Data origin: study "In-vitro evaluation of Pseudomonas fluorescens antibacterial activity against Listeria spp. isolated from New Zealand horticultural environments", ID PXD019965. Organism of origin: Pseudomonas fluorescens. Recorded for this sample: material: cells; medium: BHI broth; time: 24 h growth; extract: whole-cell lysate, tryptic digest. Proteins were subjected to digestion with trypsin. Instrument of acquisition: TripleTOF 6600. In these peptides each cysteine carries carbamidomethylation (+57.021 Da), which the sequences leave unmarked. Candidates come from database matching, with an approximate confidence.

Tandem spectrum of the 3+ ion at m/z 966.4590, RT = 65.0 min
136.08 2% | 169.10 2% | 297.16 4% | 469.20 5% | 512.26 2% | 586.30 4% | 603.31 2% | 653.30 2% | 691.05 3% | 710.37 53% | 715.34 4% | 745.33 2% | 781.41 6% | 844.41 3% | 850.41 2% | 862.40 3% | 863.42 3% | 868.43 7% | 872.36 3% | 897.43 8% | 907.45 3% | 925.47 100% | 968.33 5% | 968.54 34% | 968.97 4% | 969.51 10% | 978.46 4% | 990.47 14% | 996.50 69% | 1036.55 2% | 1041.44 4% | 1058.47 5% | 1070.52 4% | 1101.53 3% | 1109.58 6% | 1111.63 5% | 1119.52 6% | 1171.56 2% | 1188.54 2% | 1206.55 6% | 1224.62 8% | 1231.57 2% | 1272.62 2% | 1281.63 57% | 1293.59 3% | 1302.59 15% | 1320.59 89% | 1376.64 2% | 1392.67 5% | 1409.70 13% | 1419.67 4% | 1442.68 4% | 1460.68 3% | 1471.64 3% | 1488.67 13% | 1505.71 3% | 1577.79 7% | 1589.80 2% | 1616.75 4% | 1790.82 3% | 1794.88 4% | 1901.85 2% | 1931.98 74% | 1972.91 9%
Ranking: {"VYSVHEFQESNPAQGDLAGSAPTTTYK": "secure, 99%"}
Modified residues: none; Formula: C127H189N33O45; Matched intensity: 72%; Bond coverage: 17 of 26; Residues the ladder does not order: V1-H5, P12-A13, P22-T23, T24-K27
Explained peaks: [(512.26, "y4"), (710.37, "y6"), (781.41, "y7"), (868.43, "y8"), (925.47, "y9"), (996.50, "y10"), (1109.58, "y11"), (1224.62, "y12"), (1281.63, "y13"), (1409.70, "y14"), (1577.79, "y16"), (586.30, "b5"), (715.34, "b6"), (862.40, "b7"), (990.47, "b8"), (1119.52, "b9"), (1206.55, "b10"), (1320.59, "b11"), (1488.67, "b13"), (1616.75, "b14"), (1901.85, "b17"), (1972.91, "b18"), (907.45, "y9-H2O"), (1392.67, "y14-NH3"), (844.41, "b7-H2O"), (1188.54, "b10-H2O"), (1302.59, "b11-H2O"), (1471.64, "b13-NH3"), (978.46, "b18-NH3++"), (1460.68, "a13"), (297.16, "internal PAQ"), (136.08, "imm. Y")]